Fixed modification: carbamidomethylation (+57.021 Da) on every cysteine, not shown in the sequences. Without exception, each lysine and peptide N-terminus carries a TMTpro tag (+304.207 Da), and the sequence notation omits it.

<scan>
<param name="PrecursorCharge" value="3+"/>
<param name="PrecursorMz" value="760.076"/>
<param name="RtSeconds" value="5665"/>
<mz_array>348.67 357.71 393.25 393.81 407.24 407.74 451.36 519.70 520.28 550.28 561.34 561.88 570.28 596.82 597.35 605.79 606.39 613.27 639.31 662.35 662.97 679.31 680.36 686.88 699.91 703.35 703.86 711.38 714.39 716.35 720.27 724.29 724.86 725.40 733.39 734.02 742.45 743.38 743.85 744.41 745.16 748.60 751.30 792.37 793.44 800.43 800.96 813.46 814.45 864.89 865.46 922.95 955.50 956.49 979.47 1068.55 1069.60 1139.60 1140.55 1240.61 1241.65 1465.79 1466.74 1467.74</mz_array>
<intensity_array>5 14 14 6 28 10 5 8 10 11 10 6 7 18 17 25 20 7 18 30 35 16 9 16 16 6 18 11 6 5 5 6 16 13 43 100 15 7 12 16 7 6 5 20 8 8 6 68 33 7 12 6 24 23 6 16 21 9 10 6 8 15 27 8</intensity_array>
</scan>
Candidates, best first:
#1 HASNVPQTALYLEDLFR (0.99)
Modified residues: only the fixed ones
Molecular formula: C97[13C]7H161N25[15N]2O30
Calculated mass: 2277.2078 Da
Cleavages seen: 10 of 16
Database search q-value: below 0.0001
Source protein: Succinate-semialdehyde dehydrogenase [NAD], Succinate-semialdehyde dehydrogenase [NAD(P)+] (KY5_7320c, A0A291QL97)
Protein positions: 161-177
Observed mass: 2277.206 Da
Residues the ladder does not order: H1-N4, P6-Q7, T8-A9, F16-R17
Fragment matches:
813.46	b5+
733.39	y12++
814.45	b5+ isotope
662.35	b10++
407.24	b5++
605.79	b9++
955.50	y7+
792.37	y6+
596.82	b9-H2O++
679.31	y5+
1068.55	y8+
1465.79	y12+
357.71	b4++
743.85	b11++
865.46	b13++
550.28	y4+
561.34	b8-H2O++ or y9-H2O++
520.28	b7++
1139.60	y9+ or b8+
680.36	y5+ isotope
793.44	y6+ isotope
800.43	b12++
1240.61	y10+
724.29	y12-H2O++
714.39	b4+
922.95	b14++
979.47	b15++

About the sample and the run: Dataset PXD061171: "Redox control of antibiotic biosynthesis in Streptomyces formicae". The sample was prepared from Streptomyces formicae. Conditions of this sample: material: whole-cell biomass; medium: SFM agar; time: 5 days growth. Digest: trypsin. These are CID spectra acquired on Orbitrap Eclipse. The fragment scans are low resolution (about ±0.5 m/z).